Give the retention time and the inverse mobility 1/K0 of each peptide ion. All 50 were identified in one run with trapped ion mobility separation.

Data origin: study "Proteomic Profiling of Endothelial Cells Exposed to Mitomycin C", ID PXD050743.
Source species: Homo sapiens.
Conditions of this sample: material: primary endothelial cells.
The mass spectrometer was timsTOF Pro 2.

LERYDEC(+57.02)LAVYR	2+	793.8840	24.0	1.069
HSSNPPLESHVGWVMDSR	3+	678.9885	28.3	0.962
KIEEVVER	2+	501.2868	9.8	0.861
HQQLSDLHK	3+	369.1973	7.1	0.695
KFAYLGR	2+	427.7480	15.5	0.800
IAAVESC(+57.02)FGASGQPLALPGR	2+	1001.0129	42.8	1.156
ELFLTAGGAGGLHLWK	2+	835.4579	52.3	1.186
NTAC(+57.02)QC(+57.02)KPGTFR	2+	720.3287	8.0	0.986
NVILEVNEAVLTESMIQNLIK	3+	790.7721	63.5	1.061
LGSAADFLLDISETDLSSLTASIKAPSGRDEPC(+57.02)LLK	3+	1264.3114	62.6	1.283
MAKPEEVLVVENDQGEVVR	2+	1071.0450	30.9	1.212
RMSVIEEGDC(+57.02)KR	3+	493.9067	9.2	0.843
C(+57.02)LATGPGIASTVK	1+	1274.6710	21.8	1.548
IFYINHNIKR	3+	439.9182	16.1	0.767
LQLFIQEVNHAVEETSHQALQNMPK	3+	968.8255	56.8	1.200
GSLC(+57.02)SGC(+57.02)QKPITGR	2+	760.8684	9.6	1.039
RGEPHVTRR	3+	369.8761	2.6	0.717
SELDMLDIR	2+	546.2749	40.2	0.901
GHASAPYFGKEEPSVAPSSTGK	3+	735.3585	17.5	1.004
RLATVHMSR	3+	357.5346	8.3	0.746
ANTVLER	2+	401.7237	10.7	0.741
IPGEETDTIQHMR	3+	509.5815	16.8	0.787
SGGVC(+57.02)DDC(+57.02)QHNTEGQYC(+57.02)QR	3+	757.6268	7.8	0.885
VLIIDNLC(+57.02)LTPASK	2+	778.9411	51.3	1.074
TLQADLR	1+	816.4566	14.3	1.065
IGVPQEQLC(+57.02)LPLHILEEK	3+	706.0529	55.7	0.926
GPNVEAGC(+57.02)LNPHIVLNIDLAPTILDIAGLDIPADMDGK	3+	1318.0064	63.5	1.201
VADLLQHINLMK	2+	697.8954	44.3	1.026
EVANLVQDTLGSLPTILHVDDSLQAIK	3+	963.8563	62.7	1.040
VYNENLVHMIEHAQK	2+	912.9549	30.0	1.221
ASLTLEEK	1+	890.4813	19.4	1.128
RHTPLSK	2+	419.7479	3.7	0.766
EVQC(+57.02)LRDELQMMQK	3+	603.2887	31.4	0.857
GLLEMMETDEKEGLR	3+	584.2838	44.0	0.864
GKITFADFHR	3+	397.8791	19.8	0.734
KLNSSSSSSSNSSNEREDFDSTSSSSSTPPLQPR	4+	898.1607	16.2	1.107
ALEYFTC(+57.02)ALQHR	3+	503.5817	34.3	0.793
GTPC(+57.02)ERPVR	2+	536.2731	6.5	0.879
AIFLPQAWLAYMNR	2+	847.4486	61.8	1.096
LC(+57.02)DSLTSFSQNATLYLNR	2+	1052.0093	49.7	1.218
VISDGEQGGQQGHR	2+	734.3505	6.1	1.023
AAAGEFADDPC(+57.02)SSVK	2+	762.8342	17.0	1.027
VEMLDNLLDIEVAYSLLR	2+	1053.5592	63.8	1.232
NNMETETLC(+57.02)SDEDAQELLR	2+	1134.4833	37.4	1.237
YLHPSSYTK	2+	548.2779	9.4	0.894
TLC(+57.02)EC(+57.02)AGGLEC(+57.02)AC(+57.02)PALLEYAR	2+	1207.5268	47.7	1.296
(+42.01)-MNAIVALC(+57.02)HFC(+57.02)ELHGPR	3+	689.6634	57.3	0.950
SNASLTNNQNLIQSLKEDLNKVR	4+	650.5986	50.2	0.897
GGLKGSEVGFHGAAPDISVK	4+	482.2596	25.4	0.876
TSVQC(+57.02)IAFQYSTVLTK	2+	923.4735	49.7	1.131